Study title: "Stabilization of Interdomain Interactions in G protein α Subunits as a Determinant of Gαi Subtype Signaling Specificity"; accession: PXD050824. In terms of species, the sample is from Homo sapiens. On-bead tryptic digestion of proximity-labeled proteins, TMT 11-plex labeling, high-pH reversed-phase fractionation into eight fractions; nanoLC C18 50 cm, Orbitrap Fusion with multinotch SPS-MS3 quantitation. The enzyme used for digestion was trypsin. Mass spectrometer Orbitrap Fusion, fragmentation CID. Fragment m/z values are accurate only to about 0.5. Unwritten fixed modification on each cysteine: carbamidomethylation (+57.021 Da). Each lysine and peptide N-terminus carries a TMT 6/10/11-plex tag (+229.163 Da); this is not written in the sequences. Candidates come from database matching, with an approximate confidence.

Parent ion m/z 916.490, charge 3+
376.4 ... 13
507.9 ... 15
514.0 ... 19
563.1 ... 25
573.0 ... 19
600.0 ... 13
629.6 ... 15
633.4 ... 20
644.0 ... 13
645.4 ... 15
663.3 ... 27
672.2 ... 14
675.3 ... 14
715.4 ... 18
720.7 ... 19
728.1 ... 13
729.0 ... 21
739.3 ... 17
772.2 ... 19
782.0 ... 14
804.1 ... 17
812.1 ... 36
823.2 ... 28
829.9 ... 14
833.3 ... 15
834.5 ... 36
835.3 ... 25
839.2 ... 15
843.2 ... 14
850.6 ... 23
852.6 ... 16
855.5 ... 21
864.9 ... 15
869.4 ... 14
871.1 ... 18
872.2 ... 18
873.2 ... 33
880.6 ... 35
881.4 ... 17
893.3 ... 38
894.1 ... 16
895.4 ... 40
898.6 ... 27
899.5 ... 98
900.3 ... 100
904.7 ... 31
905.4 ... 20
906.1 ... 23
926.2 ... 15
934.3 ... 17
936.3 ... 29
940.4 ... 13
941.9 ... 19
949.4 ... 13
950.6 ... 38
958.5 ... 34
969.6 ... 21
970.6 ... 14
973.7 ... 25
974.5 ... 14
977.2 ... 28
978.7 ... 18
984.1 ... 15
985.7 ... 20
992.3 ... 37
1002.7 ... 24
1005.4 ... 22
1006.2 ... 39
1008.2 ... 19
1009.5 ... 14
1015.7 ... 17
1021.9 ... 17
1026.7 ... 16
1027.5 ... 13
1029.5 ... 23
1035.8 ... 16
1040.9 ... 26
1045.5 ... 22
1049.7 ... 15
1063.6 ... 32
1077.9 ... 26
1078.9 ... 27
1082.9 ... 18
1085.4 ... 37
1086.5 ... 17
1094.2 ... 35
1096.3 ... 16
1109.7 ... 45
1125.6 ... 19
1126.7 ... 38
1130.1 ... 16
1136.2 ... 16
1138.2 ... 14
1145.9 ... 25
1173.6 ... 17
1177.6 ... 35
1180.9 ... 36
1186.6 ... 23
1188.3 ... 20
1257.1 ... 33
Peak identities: 376.4 is y_1+ +K; 950.6 is y_6+; 1063.6 is y_7+ +L; 1177.6 is y_8+ +N; 812.1 is y_12++; 1082.9 is y_17++; 1026.7 is b_8+; 1125.6 is b_9+ +V; 729.0 is b_12++ +MSL; 843.2 is b_14++ +NN; 899.5 is b_15++ +L; 1021.9 is b_17++ +DE; 1186.6 is b_20++ +ESN; 1027.5 is b_8+ isotope
Best match: ILGADLDVVMSLNNLDEESNK (prob. 90%)
Modified residues: only the fixed ones
Bonds covered: 9 of 20
From protein: NADPH--cytochrome P450 reductase (POR, P16435)
Residues: 337-357
Species: Homo sapiens
Measured neutral mass: 2746.448 Da
Stretches of unproven order: I1-A4, D5-V8, M10-L12, D16-E17, E18-N20